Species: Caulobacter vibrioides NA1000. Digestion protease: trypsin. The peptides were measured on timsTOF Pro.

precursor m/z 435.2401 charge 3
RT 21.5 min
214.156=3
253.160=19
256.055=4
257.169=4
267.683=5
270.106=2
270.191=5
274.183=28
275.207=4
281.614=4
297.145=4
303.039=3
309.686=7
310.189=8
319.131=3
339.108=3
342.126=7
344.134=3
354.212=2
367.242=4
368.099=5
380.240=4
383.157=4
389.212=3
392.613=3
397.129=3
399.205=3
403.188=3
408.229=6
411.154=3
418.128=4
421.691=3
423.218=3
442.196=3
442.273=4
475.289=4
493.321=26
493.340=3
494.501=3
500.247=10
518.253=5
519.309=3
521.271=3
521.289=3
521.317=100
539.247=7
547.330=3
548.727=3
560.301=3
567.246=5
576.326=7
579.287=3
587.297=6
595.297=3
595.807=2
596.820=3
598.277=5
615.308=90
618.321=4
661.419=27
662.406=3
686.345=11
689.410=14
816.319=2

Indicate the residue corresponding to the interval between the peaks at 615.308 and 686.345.
A gap of 71.037 fits alanine (A), residue mass 71.037.

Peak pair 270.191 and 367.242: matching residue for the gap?
Observed 97.051, residue mass 97.053, matched to proline (P).

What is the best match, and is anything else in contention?
IRPPGPAPEDVR
Reliability: 0.99
Other contenders: none close

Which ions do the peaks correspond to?
274.183 -> y2, 389.212 -> y3, 518.253 -> y4, 615.308 -> y5, 686.345 -> y6, 595.807 -> y11^2, 270.191 -> b2, 367.242 -> b3, 521.317 -> b5, 309.686 -> b6^2, 689.410 -> b7, 500.247 -> y4-H2O, 598.277 -> y5-NH3, 587.297 -> y11-NH3^2, 253.160 -> b2-NH3, 493.321 -> a5, 342.126 -> int(PED)